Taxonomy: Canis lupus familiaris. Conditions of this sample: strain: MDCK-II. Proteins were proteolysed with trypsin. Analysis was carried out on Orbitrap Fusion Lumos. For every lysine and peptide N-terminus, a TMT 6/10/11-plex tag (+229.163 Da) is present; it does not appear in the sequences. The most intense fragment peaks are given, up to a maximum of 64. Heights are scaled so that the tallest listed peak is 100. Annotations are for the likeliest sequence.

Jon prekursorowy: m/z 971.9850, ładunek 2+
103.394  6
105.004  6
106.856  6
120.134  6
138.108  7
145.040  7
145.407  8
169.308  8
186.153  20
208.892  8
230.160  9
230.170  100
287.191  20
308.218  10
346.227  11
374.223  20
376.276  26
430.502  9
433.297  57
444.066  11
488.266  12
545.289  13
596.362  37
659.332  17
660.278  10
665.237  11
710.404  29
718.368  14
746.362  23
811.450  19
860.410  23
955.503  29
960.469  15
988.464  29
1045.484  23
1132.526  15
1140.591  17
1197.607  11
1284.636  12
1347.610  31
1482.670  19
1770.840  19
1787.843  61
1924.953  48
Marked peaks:
  376.276 y1+ +K
  433.297 y2+ +G
  596.362 y3+ +Y
  710.404 y4+ +N
  811.450 y5+ +T
  955.503 y7+ +GS
  1140.591 y9+ +GQ
  1197.607 y10+ +G
  1284.636 y11+ +S
  287.191 b1+ +G
  374.223 b2+ +S
  488.266 b4+ +GG
  545.289 b5+ +G
  659.332 b7+ +GG
  746.362 b8+ +S
  860.410 b10+ +GG
  988.464 b11+ +Q
  1045.484 b12+ +G
  1132.526 b13+ +S
  1347.610 b15+ +TN
  346.227 a2+
  718.368 a8+
  960.469 a11+
  230.170 whole tag
Putative peptide: GSGGGGGSGGQGSTNYGK
Match confidence: near certain, 99%
Other candidates: none in contention
Calculated monoisotopic mass: 1941.9546 Da
Mass error: +0.4 ppm
Bonds covered: 15 of 17
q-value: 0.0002
Organism: Canis lupus
Neutral mass: 1941.955 Da
Residues the ladder does not order: none